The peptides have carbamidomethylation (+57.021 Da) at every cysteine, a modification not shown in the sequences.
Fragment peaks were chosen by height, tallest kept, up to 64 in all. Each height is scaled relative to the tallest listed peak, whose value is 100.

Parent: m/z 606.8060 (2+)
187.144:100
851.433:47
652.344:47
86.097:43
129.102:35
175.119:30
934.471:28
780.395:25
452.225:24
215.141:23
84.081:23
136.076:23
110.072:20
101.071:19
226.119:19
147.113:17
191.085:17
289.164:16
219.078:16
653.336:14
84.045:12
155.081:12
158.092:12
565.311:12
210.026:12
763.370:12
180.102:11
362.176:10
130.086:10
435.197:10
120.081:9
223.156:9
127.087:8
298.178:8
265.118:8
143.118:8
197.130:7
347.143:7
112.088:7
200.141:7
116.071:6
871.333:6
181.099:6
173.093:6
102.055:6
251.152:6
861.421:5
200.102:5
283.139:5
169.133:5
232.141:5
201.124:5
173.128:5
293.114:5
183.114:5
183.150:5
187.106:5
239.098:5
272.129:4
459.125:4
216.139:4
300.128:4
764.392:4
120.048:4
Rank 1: TLM[+15.9949]AQSIYGGR
Assignment confidence: 99%
Mods: oxidation on M3 | Calculated mass: 1211.5969 Da | Bond coverage: 9 of 10 | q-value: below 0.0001 | Protein match: Cytoplasmic dynein 1 heavy chain 1 (Dync1h1, Q9JHU4) | Measured neutral mass: 1211.597 Da | Stretches of unproven order: T1-L2
Fragment matches:
  175.12 y1
  232.14 y2
  289.16 y3
  452.23 y4
  565.31 y5
  652.34 y6
  780.40 y7
  851.43 y8
  215.14 b2
  362.18 b3
  158.09 y1-NH3
  435.20 y4-NH3
  763.37 y7-NH3
  934.47 y9-CH4SO
  197.13 b2-H2O
  298.18 b3-CH4SO
  187.14 a2
  173.13 internal SI-CO
  183.11 internal SI-H2O
  191.09 internal M[+15.9949]A-CO
  200.10 internal AQ
  201.12 internal SI
  219.08 internal M[+15.9949]A
  84.05 immonium Q-NH3
  86.10 immonium L/I
  101.07 immonium Q
  112.09 immonium R-NH3
  136.08 immonium Y

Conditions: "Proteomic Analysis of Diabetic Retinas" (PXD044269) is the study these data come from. The biological material was derived from Mus musculus. Experimental condition: strain: C57BL/6J; material: retina; extract: global proteome (no glycan enrichment). Protein digestion was performed with trypsin. Note that the data were acquired on LTQ Orbitrap Velos with HCD fragmentation.